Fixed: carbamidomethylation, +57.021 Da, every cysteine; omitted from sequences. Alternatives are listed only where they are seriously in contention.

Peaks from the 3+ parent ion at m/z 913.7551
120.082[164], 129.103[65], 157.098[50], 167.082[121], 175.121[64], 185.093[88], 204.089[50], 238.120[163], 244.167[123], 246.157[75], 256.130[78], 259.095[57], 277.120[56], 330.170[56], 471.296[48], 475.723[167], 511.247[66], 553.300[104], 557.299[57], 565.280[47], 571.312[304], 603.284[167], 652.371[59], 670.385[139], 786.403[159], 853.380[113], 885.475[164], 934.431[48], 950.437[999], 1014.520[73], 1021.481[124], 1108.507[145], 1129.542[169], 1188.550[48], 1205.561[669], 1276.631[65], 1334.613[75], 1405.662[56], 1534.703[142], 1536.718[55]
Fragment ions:
| m/z | ion |
|---|---|
| 175.121 | y1 |
| 246.157 | y2 |
| 853.380 | y7 |
| 950.437 | y8 |
| 475.723 | y8^2 |
| 1021.481 | y9 |
| 511.247 | y9^2 |
| 1108.507 | y10 |
| 1205.561 | y11 |
| 603.284 | y11^2 |
| 1334.613 | y12 |
| 786.403 | b8 |
| 885.475 | b9 |
| 1014.520 | b10 |
| 1129.542 | b11 |
| 565.280 | b11^2 |
| 1276.631 | b12 |
| 1405.662 | b13 |
| 1534.703 | b14 |
| 1188.550 | y11-17 |
| 157.098 | int PS-28 |
| 167.082 | int PS-18 |
| 185.093 | int PS |
| 238.120 | int PSA-18 |
| 256.130 | int PSA |
| 259.095 | int EE |
| 277.120 | int FE |
| 120.082 | immonium F |
Leading candidate: KETSSGPVVEDFEEPSAPSNYNEAR
Match confidence: 99%
Other contenders: nothing close
Modified residues: none
Formula: C116H175N31O46
Calculated monoisotopic mass: 2738.2307 Da
Precursor mass error: +4.6 ppm
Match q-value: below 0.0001
Neutral mass: 2738.243 Da

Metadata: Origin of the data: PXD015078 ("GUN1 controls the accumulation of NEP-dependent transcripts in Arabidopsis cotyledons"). Taxonomy: Arabidopsis thaliana. Recorded for this sample: strain: Col-0; genotype: wild type; material: seedlings (cotyledons); treatment: lincomycin; time: 6 days after sowing; extract: soluble protein fraction. For digestion, trypsin was used. Instrument = Q Exactive.